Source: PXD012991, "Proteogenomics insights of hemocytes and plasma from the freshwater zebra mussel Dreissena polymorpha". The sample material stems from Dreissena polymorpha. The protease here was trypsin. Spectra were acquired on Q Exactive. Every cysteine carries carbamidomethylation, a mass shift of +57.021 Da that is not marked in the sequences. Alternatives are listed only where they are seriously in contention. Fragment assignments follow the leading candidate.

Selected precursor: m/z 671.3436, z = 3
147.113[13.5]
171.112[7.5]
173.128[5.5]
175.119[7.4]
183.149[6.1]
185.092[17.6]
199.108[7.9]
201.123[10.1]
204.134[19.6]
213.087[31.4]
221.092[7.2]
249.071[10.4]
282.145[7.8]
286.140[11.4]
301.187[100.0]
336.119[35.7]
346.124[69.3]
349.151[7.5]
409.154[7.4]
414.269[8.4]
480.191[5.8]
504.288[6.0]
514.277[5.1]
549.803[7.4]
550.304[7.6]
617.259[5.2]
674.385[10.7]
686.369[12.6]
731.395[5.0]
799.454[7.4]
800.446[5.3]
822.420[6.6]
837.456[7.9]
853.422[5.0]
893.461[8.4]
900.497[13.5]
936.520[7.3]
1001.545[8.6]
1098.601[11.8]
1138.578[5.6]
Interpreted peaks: y3+ 346.124; int. LDG 286.140; b6+ 674.385; y2+ 249.071; b7+ 837.456; b8+ 936.520; b4+ 504.288; b10+ 1138.578
Best hit: KFLDGIYVSDKTTVVPDD
Match confidence: probable, 90%
Modified residues: none | Observed mass: 2011.009 Da | Order not shown by the fragments: K1-D4, G5-I6, S9-D10, K11-V15
Apparently also in the isolation window: YGDLANYMIPGK, 2+, precursor 671.33. Ions: y1+ 147.113; y2+ 204.134; b2+ 221.092; y3+ 301.187; b3+ 336.119; y4+ 414.269; y7+ 822.420; y8+ 893.461